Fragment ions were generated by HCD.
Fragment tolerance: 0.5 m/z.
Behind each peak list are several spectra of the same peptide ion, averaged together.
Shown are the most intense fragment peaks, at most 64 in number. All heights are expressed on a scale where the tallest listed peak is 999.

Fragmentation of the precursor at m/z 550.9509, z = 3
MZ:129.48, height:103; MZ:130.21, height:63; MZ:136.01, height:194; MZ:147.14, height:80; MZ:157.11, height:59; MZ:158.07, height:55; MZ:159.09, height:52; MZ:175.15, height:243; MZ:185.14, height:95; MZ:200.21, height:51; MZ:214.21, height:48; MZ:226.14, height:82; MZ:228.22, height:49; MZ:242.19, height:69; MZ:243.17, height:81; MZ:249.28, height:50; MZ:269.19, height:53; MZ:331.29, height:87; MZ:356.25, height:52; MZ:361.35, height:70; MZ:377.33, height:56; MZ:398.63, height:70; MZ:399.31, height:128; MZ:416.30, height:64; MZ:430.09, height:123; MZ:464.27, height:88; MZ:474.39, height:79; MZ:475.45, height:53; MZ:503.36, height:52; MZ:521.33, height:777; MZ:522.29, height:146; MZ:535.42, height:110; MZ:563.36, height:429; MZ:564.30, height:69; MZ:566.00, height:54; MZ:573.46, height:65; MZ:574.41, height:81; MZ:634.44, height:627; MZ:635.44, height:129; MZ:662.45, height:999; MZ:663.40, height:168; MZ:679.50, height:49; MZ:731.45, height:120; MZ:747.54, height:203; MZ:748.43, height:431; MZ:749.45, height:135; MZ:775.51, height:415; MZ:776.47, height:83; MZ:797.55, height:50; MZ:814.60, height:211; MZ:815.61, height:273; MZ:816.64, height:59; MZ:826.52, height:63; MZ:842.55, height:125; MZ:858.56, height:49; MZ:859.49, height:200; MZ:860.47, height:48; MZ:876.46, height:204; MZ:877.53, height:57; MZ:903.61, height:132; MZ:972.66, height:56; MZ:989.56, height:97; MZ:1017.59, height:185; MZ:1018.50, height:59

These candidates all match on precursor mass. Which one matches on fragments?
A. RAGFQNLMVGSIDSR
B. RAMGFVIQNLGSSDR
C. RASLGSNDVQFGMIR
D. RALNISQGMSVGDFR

Answer: B
b and y ions matched to peaks: 6 for A, 18 for B, 6 for C and 3 for D.

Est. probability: 0.99
Explained peaks: 662.45 -> b6; 521.33 -> y5; 634.44 -> y6; 748.43 -> y7; 563.36 -> b5; 775.51 -> b7; 175.15 -> y1; 876.46 -> y8; 859.49 -> y8-NH3; 1017.59 -> b9; 663.40 -> b6 13C; 522.29 -> y5 13C; 749.45 -> y7 13C; 903.61 -> b8; 635.44 -> y6 13C; 399.31 -> b4-NH3; 731.45 -> y7-NH3; 989.56 -> y9; 464.27 -> y4; 331.29 -> a3; 776.47 -> b7 13C; 564.30 -> b5 13C; 416.30 -> b4; 157.11 -> y1-H2O; 1018.50 -> b9 13C; 877.53 -> y8 13C; 377.33 -> y3; 566.00 -> b10^2; 503.36 -> y5-H2O; 200.21 -> a2; 228.22 -> b2; 860.47 -> y8-NH3 13C